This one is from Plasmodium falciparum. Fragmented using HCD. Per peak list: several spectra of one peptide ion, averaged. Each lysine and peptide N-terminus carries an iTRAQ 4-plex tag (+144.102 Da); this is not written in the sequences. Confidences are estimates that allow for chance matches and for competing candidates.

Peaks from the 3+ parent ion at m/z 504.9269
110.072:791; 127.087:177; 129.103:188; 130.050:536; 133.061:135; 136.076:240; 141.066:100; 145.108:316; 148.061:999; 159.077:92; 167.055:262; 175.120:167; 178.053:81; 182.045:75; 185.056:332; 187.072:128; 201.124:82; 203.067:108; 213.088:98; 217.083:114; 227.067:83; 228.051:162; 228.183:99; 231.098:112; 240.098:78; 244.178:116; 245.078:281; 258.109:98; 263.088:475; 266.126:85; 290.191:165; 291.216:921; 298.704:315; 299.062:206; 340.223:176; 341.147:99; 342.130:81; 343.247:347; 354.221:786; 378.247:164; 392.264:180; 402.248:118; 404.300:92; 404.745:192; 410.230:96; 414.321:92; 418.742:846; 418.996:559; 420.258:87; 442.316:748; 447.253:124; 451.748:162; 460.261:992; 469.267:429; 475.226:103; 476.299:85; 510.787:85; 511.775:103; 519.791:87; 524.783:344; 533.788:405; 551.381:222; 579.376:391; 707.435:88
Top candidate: VVVHQETEIADE
Match probability: 0.99
Chemical formula: C62[13C]3H105N16[15N]O24
Bond coverage: 10 of 11
Residues whose order the peaks leave open: I9-A10
Fragment ions: 110.072 is H immonium; 130.050 is y1-H2O; 145.108 is cleaved tag; 148.061 is y1; 159.077 is internal-AD-CO; 187.072 is internal-AD; 213.088 is internal-ET-H2O; 231.098 is internal-ET; 240.098 is internal-QE-H2O; 244.178 is b1; 245.078 is y2-H2O; 258.109 is internal-QE; 263.088 is y2; 266.126 is internal-HQ; 290.191 is b4 2+; 343.247 is b2; 354.221 is b5 2+; 410.230 is b6-NH3 2+; 414.321 is a3; 418.742 is b6 2+; 442.316 is b3; 460.261 is b7-H2O 2+; 469.267 is b7 2+; 524.783 is b8-H2O 2+; 533.788 is b8 2+; 551.381 is a4; 579.376 is b4; 707.435 is b5